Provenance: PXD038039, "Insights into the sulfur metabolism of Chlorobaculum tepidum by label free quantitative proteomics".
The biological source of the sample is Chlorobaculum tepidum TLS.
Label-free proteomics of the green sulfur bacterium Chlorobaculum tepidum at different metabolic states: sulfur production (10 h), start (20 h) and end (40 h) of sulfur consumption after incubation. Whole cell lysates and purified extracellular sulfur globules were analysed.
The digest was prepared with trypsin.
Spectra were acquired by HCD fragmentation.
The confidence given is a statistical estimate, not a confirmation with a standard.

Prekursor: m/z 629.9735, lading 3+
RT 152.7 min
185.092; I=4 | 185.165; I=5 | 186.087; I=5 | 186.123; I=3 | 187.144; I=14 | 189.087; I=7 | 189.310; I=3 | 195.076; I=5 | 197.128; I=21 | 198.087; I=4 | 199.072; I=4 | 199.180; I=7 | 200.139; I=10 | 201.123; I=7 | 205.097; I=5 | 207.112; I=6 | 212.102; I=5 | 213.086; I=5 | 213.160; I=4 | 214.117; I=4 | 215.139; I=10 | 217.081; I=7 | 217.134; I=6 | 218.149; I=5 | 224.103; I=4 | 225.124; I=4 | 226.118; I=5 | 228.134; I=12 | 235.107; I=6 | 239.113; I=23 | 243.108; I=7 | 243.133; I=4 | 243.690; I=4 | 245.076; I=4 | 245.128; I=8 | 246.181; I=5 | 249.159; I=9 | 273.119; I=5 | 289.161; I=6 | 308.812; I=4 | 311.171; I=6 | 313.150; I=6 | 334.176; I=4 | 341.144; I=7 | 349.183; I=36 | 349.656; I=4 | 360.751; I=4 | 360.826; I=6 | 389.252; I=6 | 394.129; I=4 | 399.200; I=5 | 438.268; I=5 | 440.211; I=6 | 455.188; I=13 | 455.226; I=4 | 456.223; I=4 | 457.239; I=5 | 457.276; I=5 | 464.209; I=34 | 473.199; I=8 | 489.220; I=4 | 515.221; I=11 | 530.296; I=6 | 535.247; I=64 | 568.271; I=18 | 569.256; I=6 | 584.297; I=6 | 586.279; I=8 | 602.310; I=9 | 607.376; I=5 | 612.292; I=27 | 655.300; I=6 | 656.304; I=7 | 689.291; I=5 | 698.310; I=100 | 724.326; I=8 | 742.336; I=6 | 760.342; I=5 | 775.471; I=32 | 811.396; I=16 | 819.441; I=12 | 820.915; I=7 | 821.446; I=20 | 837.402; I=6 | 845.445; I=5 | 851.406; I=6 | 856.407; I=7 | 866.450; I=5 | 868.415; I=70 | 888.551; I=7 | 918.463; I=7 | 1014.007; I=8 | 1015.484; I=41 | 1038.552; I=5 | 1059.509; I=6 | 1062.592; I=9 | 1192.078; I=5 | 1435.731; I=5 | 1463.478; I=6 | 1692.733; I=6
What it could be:
1. ETGANISSIFGLYADSSR: almost certain, 99%
Mods: none
Calculated mass: 1886.9010 Da
Cleavages seen: 10 of 17
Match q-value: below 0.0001
Protein's organism: Chlorobaculum tepidum
Precursor neutral mass: 1886.899 Da
Ion assignments: y3 349.183 | y4 464.209 | y5 535.247 | y6 698.310 | y6++ 349.656 | y7 811.396 | y8 868.415 | y9 1015.484 | b5 473.199 | b6 586.279 | b8 760.342 | b2-H2O 213.086 | b4-H2O 341.144 | b5-H2O 455.188 | b6-H2O 568.271 | b6-NH3 569.256 | b7-H2O 655.300 | b8-H2O 742.336 | b9-NH3 856.407 | b11-H2O 1059.509 | internal AN 186.087 | internal NI-CO 200.139 | internal IS 201.123 | internal FG 205.097 | internal YA-CO 207.112 | internal NI 228.134 | internal YA 235.107 | internal GAN 243.108 | internal GLY 334.176